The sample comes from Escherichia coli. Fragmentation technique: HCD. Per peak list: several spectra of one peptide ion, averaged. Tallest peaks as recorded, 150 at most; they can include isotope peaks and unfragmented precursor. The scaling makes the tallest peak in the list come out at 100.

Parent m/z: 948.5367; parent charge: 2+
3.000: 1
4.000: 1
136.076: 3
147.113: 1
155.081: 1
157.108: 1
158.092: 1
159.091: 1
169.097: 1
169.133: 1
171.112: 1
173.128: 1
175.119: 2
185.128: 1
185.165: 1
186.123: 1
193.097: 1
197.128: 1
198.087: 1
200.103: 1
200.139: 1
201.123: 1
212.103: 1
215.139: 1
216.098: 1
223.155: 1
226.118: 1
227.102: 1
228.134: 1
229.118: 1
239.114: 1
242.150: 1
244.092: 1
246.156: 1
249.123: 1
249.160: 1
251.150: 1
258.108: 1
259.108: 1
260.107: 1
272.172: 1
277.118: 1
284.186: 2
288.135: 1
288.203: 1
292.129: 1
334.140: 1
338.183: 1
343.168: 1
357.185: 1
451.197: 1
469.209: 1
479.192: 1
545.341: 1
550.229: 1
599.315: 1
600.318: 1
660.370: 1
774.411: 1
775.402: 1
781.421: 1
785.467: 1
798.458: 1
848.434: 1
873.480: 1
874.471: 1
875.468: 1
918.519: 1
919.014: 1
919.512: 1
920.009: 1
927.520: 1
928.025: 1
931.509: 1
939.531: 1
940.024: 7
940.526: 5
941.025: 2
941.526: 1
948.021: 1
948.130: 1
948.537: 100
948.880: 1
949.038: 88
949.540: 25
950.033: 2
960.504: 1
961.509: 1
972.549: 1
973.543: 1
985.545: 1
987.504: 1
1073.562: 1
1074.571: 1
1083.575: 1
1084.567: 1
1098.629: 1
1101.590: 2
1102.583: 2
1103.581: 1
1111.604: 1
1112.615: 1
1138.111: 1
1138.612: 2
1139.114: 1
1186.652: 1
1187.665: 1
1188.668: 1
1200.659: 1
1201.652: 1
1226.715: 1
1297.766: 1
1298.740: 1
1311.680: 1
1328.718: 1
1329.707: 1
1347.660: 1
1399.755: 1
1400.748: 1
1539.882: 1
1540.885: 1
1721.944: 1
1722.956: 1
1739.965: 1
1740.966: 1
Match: RAELEAKLAEVLAAANAR
Match confidence: fairly high, 90%
Alternatives: none close
PTMs: none
Protein: Large ribosomal subunit protein bL9 (rplI, P0A7R1)
Annotated peaks:
- 175.119: y1
- 246.156: y2
- 785.467: y8
- 985.545: y10
- 1098.629: y11
- 1226.715: y12
- 1297.766: y13
- 1539.882: y15
- 1739.965: y17
- 357.185: b3
- 599.315: b5
- 798.458: b7
- 1111.604: b10
- 1721.944: b17
- 157.108: y1-H2O
- 158.092: y1-NH3
- 343.168: y3-NH3
- 781.421: b7-NH3
- 939.531: parent-H2O++
- 940.024: parent-NH3++
- 948.537: parent++
- 600.318: b5 13C
- 940.526: parent-NH3++ 13C
- 941.025: parent-NH3++ 13C2
- 941.526: parent-NH3++ 13C3
- 949.038: parent++ 13C
- 949.540: parent++ 13C2
- 950.033: parent++ 13C3
- 1112.615: b10 13C
- 1540.885: y15 13C
- 1722.956: b17 13C
- 1740.966: y17 13C